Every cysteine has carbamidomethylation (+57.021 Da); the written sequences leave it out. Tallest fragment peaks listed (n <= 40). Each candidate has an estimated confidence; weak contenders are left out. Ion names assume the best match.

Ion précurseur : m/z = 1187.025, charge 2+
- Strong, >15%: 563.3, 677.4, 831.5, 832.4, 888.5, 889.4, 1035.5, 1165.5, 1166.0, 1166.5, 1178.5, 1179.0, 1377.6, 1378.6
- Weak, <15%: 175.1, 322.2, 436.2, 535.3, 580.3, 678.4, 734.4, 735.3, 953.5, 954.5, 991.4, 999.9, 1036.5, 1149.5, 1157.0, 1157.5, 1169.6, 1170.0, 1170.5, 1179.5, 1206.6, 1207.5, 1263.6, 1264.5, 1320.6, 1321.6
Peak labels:
888.5 y(9)
831.5 y(8)
889.4 y(9) 13C
1377.6 y(15)
1378.6 y(15) 13C
1179.0 prec-17^2
832.4 y(8) 13C
677.4 y(6)
1035.5 b(11)-18 or y(10)
563.3 b(6)-17 or y(5)-17
734.4 y(7)
678.4 y(6) 13C
1321.6 b(15)-17
999.9 y(21)^2
1320.6 y(14)
175.1 y(1)
1207.5 b(14)-17
1149.5 y(11)
1263.6 y(13)
436.2 y(3)
322.2 y(2)
Sequences that fit: {"GGNFGFGDSR[+0.9840]GGGGNFGPGPGSNFR": "firm"}
Calculated monoisotopic mass: 2372.0319 Da
Cleavages seen: 12 of 24
Source protein: Heterogeneous nuclear ribonucleoproteins A2/B1 (HNRNPA2B1, P22626)
Protein positions: 204-228
Order not shown by the fragments: G1-F4, G5-R10, N15-F16, P20-S22

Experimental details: The sample originates from Homo sapiens. Proteins were digested with trypsin. Spectra from Orbitrap Fusion Lumos, fragmentation method HCD. MS2 resolution: low (0.5 m/z tolerance).